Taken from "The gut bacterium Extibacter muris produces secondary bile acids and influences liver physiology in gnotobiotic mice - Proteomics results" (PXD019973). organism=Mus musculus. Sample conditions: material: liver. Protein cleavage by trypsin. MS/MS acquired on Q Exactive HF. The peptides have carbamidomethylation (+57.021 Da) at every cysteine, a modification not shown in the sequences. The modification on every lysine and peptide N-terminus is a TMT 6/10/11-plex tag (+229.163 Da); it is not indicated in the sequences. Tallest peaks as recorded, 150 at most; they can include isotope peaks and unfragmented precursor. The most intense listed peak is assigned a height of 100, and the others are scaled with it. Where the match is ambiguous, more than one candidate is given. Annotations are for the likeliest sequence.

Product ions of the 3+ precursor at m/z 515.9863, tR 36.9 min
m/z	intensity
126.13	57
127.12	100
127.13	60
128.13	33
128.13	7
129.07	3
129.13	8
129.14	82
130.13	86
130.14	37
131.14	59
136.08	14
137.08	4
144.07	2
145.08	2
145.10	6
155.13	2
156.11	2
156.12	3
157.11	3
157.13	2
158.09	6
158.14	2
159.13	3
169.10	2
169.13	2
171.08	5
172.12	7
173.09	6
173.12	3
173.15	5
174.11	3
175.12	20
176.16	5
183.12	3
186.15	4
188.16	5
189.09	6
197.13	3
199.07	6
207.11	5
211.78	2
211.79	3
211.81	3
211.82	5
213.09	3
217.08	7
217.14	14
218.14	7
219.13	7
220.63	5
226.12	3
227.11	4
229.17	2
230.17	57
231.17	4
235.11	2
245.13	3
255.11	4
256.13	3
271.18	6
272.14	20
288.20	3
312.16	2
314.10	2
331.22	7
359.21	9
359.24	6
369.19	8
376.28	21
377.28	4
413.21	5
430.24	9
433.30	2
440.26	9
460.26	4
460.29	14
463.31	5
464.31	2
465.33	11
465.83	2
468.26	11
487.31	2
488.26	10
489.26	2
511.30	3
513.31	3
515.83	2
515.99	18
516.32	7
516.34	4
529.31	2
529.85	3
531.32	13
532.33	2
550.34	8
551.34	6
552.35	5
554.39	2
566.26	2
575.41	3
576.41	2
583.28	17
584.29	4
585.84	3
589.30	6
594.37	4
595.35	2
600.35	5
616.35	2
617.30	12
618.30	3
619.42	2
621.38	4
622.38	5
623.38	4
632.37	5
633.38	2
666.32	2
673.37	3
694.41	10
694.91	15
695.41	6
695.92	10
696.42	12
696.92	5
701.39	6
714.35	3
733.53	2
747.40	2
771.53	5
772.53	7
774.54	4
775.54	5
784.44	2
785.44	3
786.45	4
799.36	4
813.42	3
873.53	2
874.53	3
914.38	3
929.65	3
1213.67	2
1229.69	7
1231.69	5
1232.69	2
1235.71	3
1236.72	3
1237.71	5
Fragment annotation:
tag reporter	126.13
tag reporter	127.12
tag reporter	127.13
tag reporter	128.13
tag reporter	128.13
tag reporter	129.13
tag reporter	129.14
tag reporter	130.13
tag reporter	130.14
tag reporter	131.14
whole tag	230.17
whole tag isotope	231.17
a1	331.22
b1	359.21
y1	376.28
y1 isotope	377.28
a2	460.26
y4++	465.33
y4++ isotope	465.83
b2	488.26
b2 isotope	489.26
p+++	515.99
p+++ isotope	516.32
y5++	529.85
b6++	585.84
a3	589.30
y6++	594.37
b3	617.30
b3 isotope	618.30
b4	714.35
y2	733.53
b5	813.42
y4	929.65
Proposed sequence: EEEPVKK (99%)
Elemental formula: C61[13C]12H123N12[15N]3O20
Monoisotopic mass: 1544.9382 Da
Error: -0.8 ppm
Explained intensity: 56%
Measured neutral mass: 1544.937 Da